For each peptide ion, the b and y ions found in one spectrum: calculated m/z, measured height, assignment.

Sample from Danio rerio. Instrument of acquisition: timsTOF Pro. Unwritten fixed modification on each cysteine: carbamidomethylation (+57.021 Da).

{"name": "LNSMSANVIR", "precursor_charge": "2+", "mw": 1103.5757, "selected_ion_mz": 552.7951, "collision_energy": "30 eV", "peaks": [[228.134,176,"b2"],[288.203,176,"y2"],[315.166,97,"b3"],[387.271,66,"y3"],[501.314,239,"y4"],[572.352,286,"y5"],[659.383,1000,"y6"],[718.319,154,"b7"],[790.424,248,"y7"],[877.456,531,"y8"],[991.499,251,"y9"]]}

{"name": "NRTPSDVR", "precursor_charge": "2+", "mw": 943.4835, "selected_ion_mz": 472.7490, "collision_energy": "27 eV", "peaks": [[271.151,14,"b2"],[274.187,768,"y2"],[372.199,133,"b3"],[389.214,34,"y3"],[476.246,77,"y4"],[556.284,44,"b5"],[573.299,155,"y5"],[671.311,1000,"b6"],[674.347,90,"y6"],[770.379,37,"b7"]]}

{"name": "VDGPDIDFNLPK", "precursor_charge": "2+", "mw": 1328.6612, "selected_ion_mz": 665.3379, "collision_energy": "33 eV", "peaks": [[244.166,148,"y2"],[272.124,1000,"b3"],[471.293,541,"y4"],[597.288,558,"b6"],[618.361,754,"y5"],[733.388,771,"y6"],[846.472,361,"y7"],[961.499,492,"y8"],[1058.552,328,"y9"],[1115.573,328,"y10"],[1230.600,148,"y11"]]}

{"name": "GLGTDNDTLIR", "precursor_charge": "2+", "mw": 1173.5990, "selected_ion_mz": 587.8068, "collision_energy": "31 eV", "peaks": [[288.203,462,"y2"],[401.287,688,"y3"],[444.209,481,"b5"],[502.335,1000,"y4"],[617.362,708,"y5"],[673.279,368,"b7"],[731.405,274,"y6"],[846.432,812,"y7"],[947.479,264,"y8"],[1004.501,528,"y9"]]}

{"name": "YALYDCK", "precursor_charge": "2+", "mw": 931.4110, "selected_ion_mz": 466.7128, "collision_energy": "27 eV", "peaks": [[235.108,392,"b2"],[307.143,1000,"y2"],[348.192,300,"b3"],[422.170,685,"y3"],[585.234,569,"y4"],[698.318,485,"y5"],[769.355,346,"y6"]]}

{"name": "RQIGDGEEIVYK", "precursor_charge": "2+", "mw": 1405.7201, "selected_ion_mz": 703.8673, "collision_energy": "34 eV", "peaks": [[285.167,143,"b2"],[310.176,1000,"y2"],[398.251,497,"b3"],[409.245,348,"y3"],[455.272,155,"b4"],[522.329,137,"y4"],[570.299,665,"b5"],[627.321,62,"b6"],[651.371,255,"y5"],[756.363,211,"b7"],[837.435,155,"y7"],[885.406,447,"b8"],[998.490,298,"b9"],[1097.559,267,"b10"],[1122.568,62,"y10"],[1250.626,62,"y11"],[1260.622,205,"b11"]]}

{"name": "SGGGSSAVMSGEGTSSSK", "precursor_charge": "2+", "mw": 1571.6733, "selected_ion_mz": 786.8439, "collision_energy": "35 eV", "peaks": [[321.177,186,"y3"],[346.136,796,"b5"],[408.209,1000,"y4"],[504.205,203,"b7"],[509.257,729,"y5"],[566.278,644,"y6"],[603.273,1000,"b8"],[695.321,441,"y7"],[734.314,949,"b9"],[752.342,712,"y8"],[821.346,356,"b10"],[839.374,441,"y9"],[970.415,424,"y10"],[1007.410,153,"b12"],[1069.483,898,"y11"],[1140.520,966,"y12"],[1227.552,339,"y13"],[1371.606,475,"y15"]]}

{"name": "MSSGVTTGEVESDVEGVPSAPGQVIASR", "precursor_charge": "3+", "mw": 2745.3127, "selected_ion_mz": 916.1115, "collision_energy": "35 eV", "peaks": [[333.188,408,"y3"],[414.240,803,"y8++"],[446.272,789,"y4"],[449.759,718,"y9++"],[462.202,197,"b5"],[541.801,944,"y11++"],[545.341,578,"y5"],[563.249,127,"b6"],[591.336,704,"y12++"],[619.846,1000,"y13++"],[664.297,521,"b7"],[684.367,296,"y14++"],[721.319,127,"b8"],[730.421,423,"y7"],[827.473,986,"y8"],[850.361,155,"b9"],[898.510,127,"y9"],[899.453,690,"y18++"],[949.430,324,"b10"],[985.543,479,"y10"],[1078.472,380,"b11"],[1082.595,774,"y11"],[1092.543,282,"y22++"],[1280.531,127,"b13"],[1367.728,127,"y14"],[1565.664,141,"b16"],[1664.732,155,"b17"]]}

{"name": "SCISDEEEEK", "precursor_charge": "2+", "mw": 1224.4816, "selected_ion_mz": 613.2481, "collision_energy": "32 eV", "peaks": [[248.070,1000,"b2"],[276.155,211,"y2"],[361.154,347,"b3"],[405.198,295,"y3"],[448.186,748,"b4"],[534.241,253,"y4"],[563.213,463,"b5"],[663.283,379,"y5"],[692.256,337,"b6"],[778.310,232,"y6"],[865.342,589,"y7"],[978.426,305,"y8"]]}

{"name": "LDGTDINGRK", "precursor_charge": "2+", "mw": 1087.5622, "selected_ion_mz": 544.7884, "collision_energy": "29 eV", "peaks": [[229.118,196,"b2"],[286.140,261,"b3"],[303.214,163,"y2"],[360.235,771,"y3"],[387.187,288,"b4"],[474.278,1000,"y4"],[502.214,78,"b5"],[587.362,797,"y5"],[702.389,765,"y6"],[803.437,359,"y7"],[860.458,660,"y8"],[942.464,203,"b9"],[975.485,458,"y9"]]}

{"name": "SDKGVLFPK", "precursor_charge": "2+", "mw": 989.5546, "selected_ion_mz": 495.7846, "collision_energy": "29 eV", "peaks": [[244.166,281,"y2"],[331.161,157,"b3"],[388.183,107,"b4"],[391.234,657,"y3"],[487.251,318,"b5"],[504.318,203,"y4"],[600.335,967,"b6"],[603.386,190,"y5"],[660.408,1000,"y6"],[747.404,227,"b7"],[788.503,227,"y7"],[844.456,165,"b8"],[903.530,37,"y8"]]}

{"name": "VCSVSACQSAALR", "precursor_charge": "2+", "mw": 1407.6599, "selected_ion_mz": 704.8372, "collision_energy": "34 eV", "peaks": [[260.106,854,"b2"],[347.138,1000,"b3"],[359.240,771,"y3"],[430.277,750,"y4"],[446.207,812,"b4"],[517.309,896,"y5"],[533.239,479,"b5"],[645.368,708,"y6"],[805.398,750,"y7"],[876.436,667,"y8"],[963.468,188,"y9"],[1062.536,562,"y10"],[1149.568,667,"y11"]]}

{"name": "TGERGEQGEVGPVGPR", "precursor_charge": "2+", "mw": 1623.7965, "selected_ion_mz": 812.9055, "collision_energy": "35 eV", "peaks": [[444.220,418,"b4"],[582.336,224,"y6"],[630.284,92,"b6"],[681.404,224,"y7"],[815.364,1000,"b8"],[867.468,194,"y9"],[1100.497,122,"b11"],[1181.591,245,"y12"]]}